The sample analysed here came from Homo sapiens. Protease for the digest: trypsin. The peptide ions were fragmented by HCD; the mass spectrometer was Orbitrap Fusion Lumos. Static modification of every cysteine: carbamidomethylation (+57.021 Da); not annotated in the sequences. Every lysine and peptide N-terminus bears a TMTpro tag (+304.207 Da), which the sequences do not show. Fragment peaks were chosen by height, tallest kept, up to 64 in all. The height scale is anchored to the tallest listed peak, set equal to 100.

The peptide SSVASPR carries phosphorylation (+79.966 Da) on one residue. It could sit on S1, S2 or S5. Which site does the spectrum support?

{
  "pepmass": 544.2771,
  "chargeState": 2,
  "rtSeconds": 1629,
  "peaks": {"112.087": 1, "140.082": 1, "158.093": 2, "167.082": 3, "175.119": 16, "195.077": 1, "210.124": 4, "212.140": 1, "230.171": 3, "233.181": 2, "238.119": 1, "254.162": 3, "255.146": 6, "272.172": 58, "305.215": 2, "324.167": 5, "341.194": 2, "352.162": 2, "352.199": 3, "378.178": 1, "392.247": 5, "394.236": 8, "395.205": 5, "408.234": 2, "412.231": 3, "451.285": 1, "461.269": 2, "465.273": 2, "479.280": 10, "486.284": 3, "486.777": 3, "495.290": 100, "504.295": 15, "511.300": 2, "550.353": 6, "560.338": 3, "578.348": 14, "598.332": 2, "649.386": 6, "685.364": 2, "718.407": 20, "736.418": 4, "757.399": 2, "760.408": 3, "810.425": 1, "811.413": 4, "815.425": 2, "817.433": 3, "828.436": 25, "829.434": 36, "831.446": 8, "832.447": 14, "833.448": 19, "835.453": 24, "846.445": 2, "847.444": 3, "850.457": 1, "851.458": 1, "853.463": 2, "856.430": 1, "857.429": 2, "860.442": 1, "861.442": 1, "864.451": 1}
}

Answer: S5 (SSVAS[+79.9663]PR). A fit to b2 at 479.280, b3 at 578.348 and b4 at 649.386 is obtained with S5 and not with S2. Supporting ion data: b2 at 479.280, b3 at 578.348 and b4 at 649.386. Fit: S5, not S1.

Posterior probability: 0.99
Matched peaks:
  112.087 immonium R-NH3
  158.093 y1-NH3
  175.119 y1
  254.162 y2-H2O
  255.146 y2-NH3
  272.172 y2
  305.215 whole tag
  341.194 y3-H3PO4
  392.247 b1
  412.231 y4-H3PO4
  451.285 a2
  461.269 b2-H2O
  479.280 b2
  495.290 p-H3PO4++
  511.300 y5-H3PO4
  550.353 a3
  560.338 b3-H2O
  578.348 b3
  598.332 y6-H3PO4
  649.386 b4
  718.407 b5-H3PO4